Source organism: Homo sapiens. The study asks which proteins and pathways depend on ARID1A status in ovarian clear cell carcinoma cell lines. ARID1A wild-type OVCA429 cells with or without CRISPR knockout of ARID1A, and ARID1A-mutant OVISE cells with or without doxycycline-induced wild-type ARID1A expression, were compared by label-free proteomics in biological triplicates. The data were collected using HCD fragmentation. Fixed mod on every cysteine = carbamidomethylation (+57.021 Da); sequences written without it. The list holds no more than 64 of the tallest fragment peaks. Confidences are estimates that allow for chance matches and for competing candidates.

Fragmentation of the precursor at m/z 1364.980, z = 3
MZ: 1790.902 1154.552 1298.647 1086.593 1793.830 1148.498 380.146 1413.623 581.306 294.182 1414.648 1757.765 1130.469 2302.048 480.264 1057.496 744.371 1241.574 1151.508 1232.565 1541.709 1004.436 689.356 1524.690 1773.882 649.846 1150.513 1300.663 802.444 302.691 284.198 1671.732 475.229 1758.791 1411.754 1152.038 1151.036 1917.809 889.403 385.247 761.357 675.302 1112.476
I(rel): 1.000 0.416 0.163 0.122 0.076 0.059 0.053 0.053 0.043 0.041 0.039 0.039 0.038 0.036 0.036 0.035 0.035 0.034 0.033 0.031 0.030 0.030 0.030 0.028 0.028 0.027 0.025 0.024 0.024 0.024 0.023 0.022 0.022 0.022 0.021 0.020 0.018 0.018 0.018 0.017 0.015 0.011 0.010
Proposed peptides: {"YVALDFEQEM[Oxidation]ATVASSSSLEKSYELPDGQVITIGNER": 0.90}
Elemental formula: C177H278N44O65S
Calculated monoisotopic mass: 4091.9521 Da
Matched intensity: 56%
Protein match: POTE ankyrin domain family member F (POTEF, A5A3E0)
Protein positions: 918-954
Observed mass: 4091.918 Da
Order not shown by the fragments: Y1-T12, V13-S15, S17-K21, S22-E24, P26-D27, G28-V30, T32-I33, G34-R37
Ions assigned: 475.229 is y4 | 689.356 is y6 | 802.444 is y7 | 1086.593 is y10 | 1298.647 is y12 | 649.846 is y12++ | 1411.754 is y13 | 1790.902 is y16 | 1414.648 is b12 | 1671.732 is b15 | 1758.791 is b16 | 1152.038 is b21++ | 1773.882 is y16-NH3 | 284.198 is int VAL | 380.146 is int SYE | 385.247 is int ITIG